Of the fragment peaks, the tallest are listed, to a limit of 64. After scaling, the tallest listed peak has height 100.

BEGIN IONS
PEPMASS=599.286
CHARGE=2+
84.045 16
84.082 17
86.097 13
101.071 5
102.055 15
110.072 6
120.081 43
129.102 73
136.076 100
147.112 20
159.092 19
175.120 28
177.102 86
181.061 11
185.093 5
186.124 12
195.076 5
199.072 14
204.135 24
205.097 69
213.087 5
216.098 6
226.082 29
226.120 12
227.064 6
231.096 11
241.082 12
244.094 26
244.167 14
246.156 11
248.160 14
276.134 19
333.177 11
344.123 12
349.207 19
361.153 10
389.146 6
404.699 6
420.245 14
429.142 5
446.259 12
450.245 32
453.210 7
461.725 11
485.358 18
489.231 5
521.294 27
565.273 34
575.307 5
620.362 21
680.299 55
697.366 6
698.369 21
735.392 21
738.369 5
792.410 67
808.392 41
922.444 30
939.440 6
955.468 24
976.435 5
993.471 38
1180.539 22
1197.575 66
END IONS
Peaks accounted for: 175.12 y1, 450.25 y3, 565.27 y4, 680.30 y5, 808.39 y6, 404.70 y6(2+), 922.44 y7, 461.73 y7(2+), 993.47 y8, 205.10 b2, 276.13 b3, 453.21 y7-NH3(2+), 976.44 y8-NH3, 177.10 a2, 84.05 immonium Q-NH3, 84.08 immonium K-NH3, 101.07 immonium Q, 120.08 immonium F
Best match: GFANKDDFQR
Reliability: 0.99
Could also be: none
Modifications: none | Elemental formula: C52H76N16O17 | Share of listed intensity explained: 38% | Cleavages seen: 7 of 9 | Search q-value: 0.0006 | Measured neutral mass: 1196.557 Da

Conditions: Species sampled: Verticillium dahliae JR2. Experimental condition: strain: JR2; material: mycelium; medium: simulated xylem medium; time: 2 days; extract: GFP pull-down eluate. Digestion was done with trypsin. Instrument for these spectra: Q Exactive HF. Where isotope peaks gave a fragment's charge, it was converted to its singly charged m/z.